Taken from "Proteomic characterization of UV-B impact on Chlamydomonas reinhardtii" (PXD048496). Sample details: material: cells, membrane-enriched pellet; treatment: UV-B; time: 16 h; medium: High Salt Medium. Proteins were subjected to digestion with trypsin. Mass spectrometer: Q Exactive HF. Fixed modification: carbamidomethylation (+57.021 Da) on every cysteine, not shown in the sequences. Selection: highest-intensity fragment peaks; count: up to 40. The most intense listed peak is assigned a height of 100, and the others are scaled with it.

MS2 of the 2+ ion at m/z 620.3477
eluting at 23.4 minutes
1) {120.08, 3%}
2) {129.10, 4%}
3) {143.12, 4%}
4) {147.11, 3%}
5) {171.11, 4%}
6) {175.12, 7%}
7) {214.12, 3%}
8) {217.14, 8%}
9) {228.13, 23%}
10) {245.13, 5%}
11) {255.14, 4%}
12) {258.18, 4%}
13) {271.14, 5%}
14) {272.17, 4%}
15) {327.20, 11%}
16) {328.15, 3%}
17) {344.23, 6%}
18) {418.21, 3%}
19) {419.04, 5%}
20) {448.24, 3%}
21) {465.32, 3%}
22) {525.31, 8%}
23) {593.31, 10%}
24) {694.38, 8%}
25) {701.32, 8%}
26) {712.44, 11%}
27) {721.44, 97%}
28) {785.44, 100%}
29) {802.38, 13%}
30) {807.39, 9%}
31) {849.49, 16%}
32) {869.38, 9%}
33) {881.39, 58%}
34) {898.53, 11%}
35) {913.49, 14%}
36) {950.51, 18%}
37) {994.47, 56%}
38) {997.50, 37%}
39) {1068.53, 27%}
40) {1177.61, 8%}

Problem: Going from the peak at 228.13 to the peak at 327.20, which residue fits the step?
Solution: It works out to 99.07, which fits valine (V) (residue mass 99.07).

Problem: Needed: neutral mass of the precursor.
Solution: (m/z − 1.00728) × 2 = 1238.681 Da.

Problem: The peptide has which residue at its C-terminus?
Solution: Arginine [R].

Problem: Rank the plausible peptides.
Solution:
  INVQPVGIM[+15.9949]PR 0.98

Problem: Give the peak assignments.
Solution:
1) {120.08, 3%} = unassigned
2) {129.10, 4%} = unassigned
3) {143.12, 4%} = unassigned
4) {147.11, 3%} = unassigned
5) {171.11, 4%} = unassigned
6) {175.12, 7%} = y1
7) {214.12, 3%} = unassigned
8) {217.14, 8%} = unassigned
9) {228.13, 23%} = b2
10) {245.13, 5%} = unassigned
11) {255.14, 4%} = y2-17
12) {258.18, 4%} = unassigned
13) {271.14, 5%} = unassigned
14) {272.17, 4%} = y2
15) {327.20, 11%} = b3
16) {328.15, 3%} = unassigned
17) {344.23, 6%} = unassigned
18) {418.21, 3%} = unassigned
19) {419.04, 5%} = unassigned
20) {448.24, 3%} = unassigned
21) {465.32, 3%} = unassigned
22) {525.31, 8%} = y5-64
23) {593.31, 10%} = unassigned
24) {694.38, 8%} = unassigned
25) {701.32, 8%} = unassigned
26) {712.44, 11%} = unassigned
27) {721.44, 97%} = unassigned
28) {785.44, 100%} = y7
29) {802.38, 13%} = unassigned
30) {807.39, 9%} = unassigned
31) {849.49, 16%} = y8-64
32) {869.38, 9%} = unassigned
33) {881.39, 58%} = unassigned
34) {898.53, 11%} = unassigned
35) {913.49, 14%} = y8
36) {950.51, 18%} = b9-18
37) {994.47, 56%} = unassigned
38) {997.50, 37%} = unassigned
39) {1068.53, 27%} = unassigned
40) {1177.61, 8%} = unassigned

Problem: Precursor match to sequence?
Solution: That is an error of +0.3 ppm, since the calculated m/z is 620.3475.

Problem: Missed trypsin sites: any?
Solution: No missed cleavages.

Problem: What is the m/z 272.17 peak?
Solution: m/z 272.17 is identified as y2, representing the last 2 residues (PR), charge 1+.

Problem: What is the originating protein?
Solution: Uncharacterized membrane protein ycf78 (ycf78, P36495), residues 1942 to 1952 (not unique: other genes encoding it, 1).